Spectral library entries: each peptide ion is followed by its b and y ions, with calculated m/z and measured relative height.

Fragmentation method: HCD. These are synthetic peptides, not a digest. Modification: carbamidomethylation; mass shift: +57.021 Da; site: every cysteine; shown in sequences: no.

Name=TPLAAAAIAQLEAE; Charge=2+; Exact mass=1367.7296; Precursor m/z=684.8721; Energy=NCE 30
peak_mz,relative abundance,Ion
148.060,7598,y1
219.098,8398,y2
312.192,500,b3
348.140,1200,y3
383.229,800,b4
454.266,900,b5
461.224,600,y4
525.303,2300,b6
596.340,7500,b7
709.424,10000,b8
780.461,4900,b9
908.520,8198,b10
1021.604,1100,b11
END

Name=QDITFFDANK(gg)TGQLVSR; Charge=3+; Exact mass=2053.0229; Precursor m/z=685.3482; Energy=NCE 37
peak_mz,relative abundance,Ion
175.119,2200,y1
244.093,3201,b2
262.151,2900,y2
357.177,1000,b3
361.219,1899,y3
458.225,300,b4
474.303,2200,y4
501.788,300,y8++
602.362,1300,y5
659.383,8301,y6
760.431,10000,y7
938.425,200,b8
1002.569,2300,y8
1116.612,1801,y9
1187.649,1400,y10
1302.676,1500,y11
1449.745,700,y12
END

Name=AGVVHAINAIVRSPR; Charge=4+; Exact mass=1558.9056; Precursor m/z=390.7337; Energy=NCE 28
peak_mz,relative abundance,Ion
129.066,500,b2
175.119,200,y1
364.232,100,y6++
399.751,400,y7++
411.911,7402,y11+++
444.933,3201,y12+++
456.772,1400,y8++
464.262,300,b5
477.956,1300,y13+++
496.963,10000,y14+++
513.314,2100,y9++
535.299,100,b6
548.833,6602,y10++
617.362,4900,y11++
666.897,1300,y12++
END

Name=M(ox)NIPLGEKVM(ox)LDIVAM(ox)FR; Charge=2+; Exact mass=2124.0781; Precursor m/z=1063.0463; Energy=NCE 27
peak_mz,relative abundance,Ion
262.086,5000,b2
375.170,7500,b3
540.260,1250,y4
752.412,1250,y6
875.965,10000,y15++
1540.786,1250,y13
1750.923,3750,y15
END

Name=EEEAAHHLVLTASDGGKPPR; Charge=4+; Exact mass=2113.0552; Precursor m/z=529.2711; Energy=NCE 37
peak_mz,relative abundance,Ion
175.119,1899,y1
185.116,500,y3++
249.163,400,y4++
259.092,1300,b2
272.172,900,y2
277.674,200,y5++
306.185,3201,y6++
363.698,3101,y7++
369.224,10000,y3
407.214,3401,y8++
442.733,2100,y9++
483.272,400,y14+++
493.257,2300,y10++
497.319,300,y4
528.958,500,y15+++
549.799,1200,y11++
554.341,1200,y5
599.333,700,y12++
611.362,4199,y6
619.331,200,y18+++
667.268,300,b6
724.404,600,y14++
726.389,3999,y7
804.327,500,b7
813.421,4800,y8
828.452,200,y16++
884.458,2500,y9
985.506,1801,y10
1098.590,500,y11
1197.659,300,y12
END

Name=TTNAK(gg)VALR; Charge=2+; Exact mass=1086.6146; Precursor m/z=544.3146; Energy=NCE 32
peak_mz,relative abundance,Ion
175.119,2400,y1
203.103,2900,b2
288.203,2700,y2
317.146,800,b3
350.727,700,y5++
359.240,4199,y3
386.245,2100,y6++
388.183,600,b4
443.267,1700,y7++
458.309,7998,y4
493.791,900,y8++
700.446,6001,y5
771.484,6699,y6
885.526,10000,y7
END

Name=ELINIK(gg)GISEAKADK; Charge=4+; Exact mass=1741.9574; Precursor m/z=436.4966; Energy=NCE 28
peak_mz,relative abundance,Ion
147.113,1300,y1
243.134,1000,b2
262.140,400,y2
266.658,1700,y5++
333.177,1100,y3
374.695,3601,y7++
387.547,3401,y10+++
413.245,600,b6++
425.242,3501,y11+++
431.237,900,y8++
459.748,10000,y9++
461.272,800,y4
463.256,2900,y12+++
470.261,1400,b4
500.951,1200,y13+++
532.309,1700,y5
580.817,4299,y10++
583.345,500,b5
637.359,1700,y11++
661.352,1100,y6
694.381,1200,y12++
748.384,5698,y7
861.468,200,y8
918.489,800,y9
END

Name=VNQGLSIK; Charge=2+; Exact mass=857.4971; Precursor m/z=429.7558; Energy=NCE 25
peak_mz,relative abundance,Ion
147.113,1801,y1
214.119,4800,b2
260.197,800,y2
323.200,500,y6++
342.177,600,b3
347.229,2600,y3
380.222,2300,y7++
399.199,200,b4
460.313,700,y4
517.334,6602,y5
645.393,9199,y6
759.436,10000,y7
END

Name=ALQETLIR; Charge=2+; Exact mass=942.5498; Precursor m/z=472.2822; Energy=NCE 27
peak_mz,relative abundance,Ion
175.119,1000,y1
185.128,4399,b2
288.203,1801,y2
313.187,800,b3
380.222,2000,y6++
401.287,800,y3
436.764,800,y7++
442.230,600,b4
502.335,2500,y4
631.377,5698,y5
759.436,10000,y6
END

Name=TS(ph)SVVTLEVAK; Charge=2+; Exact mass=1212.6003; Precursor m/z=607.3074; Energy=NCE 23
peak_mz,relative abundance,Ion
147.113,800,y1
218.150,1200,y2
269.053,1300,b2
317.218,800,y3
356.085,300,b3
446.261,1700,y4
455.154,2200,b4
554.222,1300,b5
559.345,1700,y5
660.393,8101,y6
759.461,10000,y7
858.529,1600,y8
945.562,2200,y9
1112.560,300,y10
END

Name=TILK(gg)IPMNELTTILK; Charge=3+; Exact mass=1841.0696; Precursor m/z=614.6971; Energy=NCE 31
peak_mz,relative abundance,Ion
147.113,600,y1
187.144,10000,y3++
215.139,3101,b2
260.197,600,y2
328.223,700,b3
373.281,300,y3
474.329,300,y4
513.294,2800,b8++
570.361,400,b4
575.376,900,y5
580.323,1801,y10++
636.865,600,y11++
683.445,400,b5
688.460,900,y6
757.934,600,y12++
814.476,1700,y13++
817.503,700,y7
931.546,1500,y8
1062.586,500,y9
1159.639,5098,y10
1272.723,1100,y11
END

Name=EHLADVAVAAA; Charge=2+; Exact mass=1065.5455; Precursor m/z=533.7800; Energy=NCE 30
peak_mz,relative abundance,Ion
161.092,3501,y2
232.129,1000,y3
267.109,500,b2
368.685,2200,b7++
380.193,500,b3
418.219,4299,b8++
451.230,400,b4
453.738,1600,b9++
566.257,500,b5
665.325,2100,b6
736.362,10000,b7
835.431,5298,b8
906.468,2900,b9
END

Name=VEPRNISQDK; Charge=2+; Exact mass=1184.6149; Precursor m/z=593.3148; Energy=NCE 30
peak_mz,relative abundance,Ion
147.113,1200,y1
229.118,1300,b2
262.140,1100,y2
390.198,200,y3
477.230,600,y4
479.259,10000,y8++
482.272,100,b4
543.781,600,y9++
596.315,200,b5
704.357,100,y6
709.399,600,b6
796.431,400,b7
924.490,1000,b8
957.511,1700,y8
1039.517,1400,b9
END

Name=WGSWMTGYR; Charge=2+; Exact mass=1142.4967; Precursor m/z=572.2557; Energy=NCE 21
peak_mz,relative abundance,Ion
244.108,5835,b2
331.140,4167,b3
395.204,3333,y3
496.251,6665,y4
517.219,833,b4
627.292,8335,y5
648.260,1666,b5
813.371,5835,y6
900.403,10000,y7
957.425,7500,y8
END